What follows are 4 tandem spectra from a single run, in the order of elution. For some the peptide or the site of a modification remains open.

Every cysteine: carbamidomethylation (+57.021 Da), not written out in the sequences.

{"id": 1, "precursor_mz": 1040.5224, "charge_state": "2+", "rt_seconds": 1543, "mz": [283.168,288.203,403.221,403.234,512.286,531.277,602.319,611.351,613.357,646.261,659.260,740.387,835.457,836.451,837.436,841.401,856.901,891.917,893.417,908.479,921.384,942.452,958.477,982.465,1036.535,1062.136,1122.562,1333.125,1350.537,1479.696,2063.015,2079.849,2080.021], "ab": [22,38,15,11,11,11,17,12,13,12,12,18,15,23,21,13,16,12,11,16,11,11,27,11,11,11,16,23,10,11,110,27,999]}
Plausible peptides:
  VVVAGGQESMSQAPHAQN[Deamidated]LR (65%)
  VVVAGGQESMSQ[Deamidated]APHAQNLR (10%)
Ion assignments (top candidate):
2080.021: p
288.203: y2
958.477: b10
836.451: y7
740.387: b8
602.319: y5
1122.562: y10
891.917: y17++
611.351: b7
982.465: y19-NH3++
403.234: y3

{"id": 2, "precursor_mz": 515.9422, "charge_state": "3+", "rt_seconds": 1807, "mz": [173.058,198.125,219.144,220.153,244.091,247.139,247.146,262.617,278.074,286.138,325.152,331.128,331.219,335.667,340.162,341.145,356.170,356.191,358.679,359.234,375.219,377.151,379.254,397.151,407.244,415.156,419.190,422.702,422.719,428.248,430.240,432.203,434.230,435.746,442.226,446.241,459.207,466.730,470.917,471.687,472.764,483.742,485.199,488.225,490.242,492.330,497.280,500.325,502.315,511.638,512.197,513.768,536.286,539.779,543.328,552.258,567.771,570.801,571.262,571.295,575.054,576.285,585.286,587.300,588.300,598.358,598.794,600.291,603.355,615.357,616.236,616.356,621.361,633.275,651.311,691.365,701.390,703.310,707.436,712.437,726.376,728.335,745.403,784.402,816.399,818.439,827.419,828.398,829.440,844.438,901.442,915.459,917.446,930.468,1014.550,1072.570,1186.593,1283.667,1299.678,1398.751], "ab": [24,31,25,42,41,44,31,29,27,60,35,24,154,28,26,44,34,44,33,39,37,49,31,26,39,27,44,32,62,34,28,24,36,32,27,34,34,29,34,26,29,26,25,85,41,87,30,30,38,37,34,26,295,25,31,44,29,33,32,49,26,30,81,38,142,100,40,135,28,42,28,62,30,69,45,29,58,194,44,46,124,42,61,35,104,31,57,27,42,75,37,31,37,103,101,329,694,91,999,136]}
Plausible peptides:
  FVLN[Deamidated]GAVVQNGDRR (99%)
Precursor mass error: -0.8 ppm | Share of listed intensity explained: 44% | Bond coverage: 8 of 13
Ion assignments:
1299.678: y12
1186.593: y11
536.286: y10++
331.219: y2
1398.751: y13
600.291: y5-NH3
1014.550: y9
585.286: y11-NH3++
844.438: y7
422.719: y7++
286.138: LN[Deamidated]G internal
827.419: y7-NH3
728.335: y6-NH3
244.091: N[Deamidated]GA internal
446.241: y3
247.146: b2
691.365: y13-NH3++
415.156: QNGD internal

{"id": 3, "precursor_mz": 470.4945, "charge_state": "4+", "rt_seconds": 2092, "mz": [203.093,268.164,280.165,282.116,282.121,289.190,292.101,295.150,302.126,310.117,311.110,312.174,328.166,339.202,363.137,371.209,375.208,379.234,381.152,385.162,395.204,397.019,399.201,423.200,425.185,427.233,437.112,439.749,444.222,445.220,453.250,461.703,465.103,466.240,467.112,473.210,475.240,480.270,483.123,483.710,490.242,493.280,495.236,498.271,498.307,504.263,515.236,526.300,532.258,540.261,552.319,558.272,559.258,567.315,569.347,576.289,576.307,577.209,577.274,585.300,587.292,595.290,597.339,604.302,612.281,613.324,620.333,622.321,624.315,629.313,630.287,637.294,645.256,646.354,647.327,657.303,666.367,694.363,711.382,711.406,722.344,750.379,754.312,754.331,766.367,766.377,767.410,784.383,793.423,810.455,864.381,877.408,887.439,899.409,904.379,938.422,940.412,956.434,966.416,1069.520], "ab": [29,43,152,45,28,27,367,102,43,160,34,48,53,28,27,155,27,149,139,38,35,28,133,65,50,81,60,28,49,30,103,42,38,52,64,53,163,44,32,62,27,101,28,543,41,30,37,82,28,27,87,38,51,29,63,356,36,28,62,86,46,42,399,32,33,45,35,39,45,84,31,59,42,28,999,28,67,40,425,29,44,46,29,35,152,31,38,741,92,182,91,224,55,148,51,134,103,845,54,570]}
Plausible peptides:
  AFT[Dehydrated]PVVNVIGDHATYHR (80%)
Ion assignments:
647.327: y5
956.434: y8
784.383: y6
1069.520: y9
498.271: b5
711.382: b7
597.339: b6
576.289: y4
810.455: b8
475.240: y3
310.117: GDH internal
371.209: a4
280.165: T[Dehydrated]PV internal
379.234: T[Dehydrated]PVV internal
899.409: y7
381.152: GDHA internal
938.422: y8-H2O
399.201: b4
295.150: y2-NH3
793.423: b8-NH3
629.313: y5-H2O
427.233: FT[Dehydrated]PV internal
423.200: IGDH internal
569.347: a6
328.166: FT[Dehydrated]P internal
466.240: p-NH3++++
559.258: y4-NH3
312.174: y2
694.363: b7-NH3
558.272: y4-H2O
766.377: y6-H2O

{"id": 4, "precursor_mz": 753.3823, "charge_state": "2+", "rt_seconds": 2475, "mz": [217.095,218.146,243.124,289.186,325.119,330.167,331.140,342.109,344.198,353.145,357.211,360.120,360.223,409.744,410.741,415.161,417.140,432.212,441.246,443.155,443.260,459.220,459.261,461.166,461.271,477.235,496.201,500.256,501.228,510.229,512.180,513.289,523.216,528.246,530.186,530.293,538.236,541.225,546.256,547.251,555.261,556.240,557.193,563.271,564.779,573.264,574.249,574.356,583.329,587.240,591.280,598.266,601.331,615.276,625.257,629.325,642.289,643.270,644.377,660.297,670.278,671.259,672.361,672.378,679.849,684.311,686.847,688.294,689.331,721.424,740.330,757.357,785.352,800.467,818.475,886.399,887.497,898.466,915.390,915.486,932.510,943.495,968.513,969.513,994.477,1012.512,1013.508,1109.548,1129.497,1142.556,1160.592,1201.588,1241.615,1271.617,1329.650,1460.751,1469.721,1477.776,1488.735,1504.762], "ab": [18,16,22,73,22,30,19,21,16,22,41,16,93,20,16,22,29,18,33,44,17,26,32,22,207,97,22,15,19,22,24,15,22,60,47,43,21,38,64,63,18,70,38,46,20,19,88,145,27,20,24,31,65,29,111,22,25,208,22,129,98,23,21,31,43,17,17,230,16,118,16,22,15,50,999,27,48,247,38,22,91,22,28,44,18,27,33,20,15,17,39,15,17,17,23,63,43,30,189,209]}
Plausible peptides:
  FTLDNN[Ammonia-loss]PFLTAAAK (45%)
  FTLDN[Ammonia-loss]NPFLTAAAK (30%)
Ion assignments (top candidate):
818.475: y8
898.466: y9-NH3
688.294: b6
461.271: y5
574.356: y6
660.297: a6
721.424: y7
670.278: b6-H2O
477.235: b4
360.223: y4
574.249: b5-NH3
289.186: y3
601.331: PFLTAA internal
800.467: y8-H2O
679.849: y13++
530.293: PFLTA internal
357.211: LTAA internal
915.390: b8-NH3
1013.508: y10-NH3 13C
459.261: PFLT internal
330.167: TLD internal
1012.512: y10-NH3
459.220: b4-H2O
591.280: b5
671.259: b6-NH3
915.486: y9
629.325: y12++
409.744: y8++
573.264: b5-H2O
443.260: y5-H2O
344.198: b3-H2O
218.146: y2
785.352: b7

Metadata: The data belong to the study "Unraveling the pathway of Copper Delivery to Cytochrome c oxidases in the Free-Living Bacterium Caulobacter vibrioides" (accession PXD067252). This sample is of Caulobacter vibrioides NA1000 origin. The sample: strain: NA1000; material: whole cells. The peptides come from proteins digested with trypsin. The data come from timsTOF Pro.